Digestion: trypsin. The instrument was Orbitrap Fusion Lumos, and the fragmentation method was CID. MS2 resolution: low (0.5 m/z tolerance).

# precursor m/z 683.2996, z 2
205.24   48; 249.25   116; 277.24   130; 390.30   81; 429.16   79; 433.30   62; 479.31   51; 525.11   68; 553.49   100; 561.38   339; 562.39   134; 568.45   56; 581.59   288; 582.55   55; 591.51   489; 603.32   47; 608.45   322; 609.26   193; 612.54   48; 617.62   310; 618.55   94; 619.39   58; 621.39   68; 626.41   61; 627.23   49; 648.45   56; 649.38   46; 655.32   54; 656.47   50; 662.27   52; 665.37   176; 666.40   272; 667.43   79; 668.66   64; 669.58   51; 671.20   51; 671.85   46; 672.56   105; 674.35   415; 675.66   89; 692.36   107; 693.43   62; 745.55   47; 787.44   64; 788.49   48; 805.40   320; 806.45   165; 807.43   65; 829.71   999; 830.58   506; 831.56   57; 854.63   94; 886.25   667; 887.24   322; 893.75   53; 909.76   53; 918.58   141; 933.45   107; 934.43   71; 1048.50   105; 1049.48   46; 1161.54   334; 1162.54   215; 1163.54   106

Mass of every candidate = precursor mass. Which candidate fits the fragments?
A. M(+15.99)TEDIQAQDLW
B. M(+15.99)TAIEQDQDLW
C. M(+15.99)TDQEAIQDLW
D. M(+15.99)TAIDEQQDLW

C. The b and y ions that match come to 8 for A, 9 for B, 12 for C and 8 for D.

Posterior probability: 99%
Matched peaks: 205.24 [y(1)] | 249.25 [b(2)] | 433.30 [y(3)] | 561.38 [y(4)] | 562.39 [y(4) isotope] | 603.32 [b(5)-H2O] | 621.39 [b(5)] | 692.36 [b(6)] | 693.43 [b(6) isotope] | 745.55 [y(6)] | 787.44 [b(7)-H2O] | 805.40 [b(7)] | 806.45 [b(7) isotope] | 933.45 [b(8)] | 934.43 [b(8) isotope] | 1048.50 [b(9)] | 1049.48 [b(9) isotope] | 1161.54 [b(10)] | 1162.54 [b(10) isotope]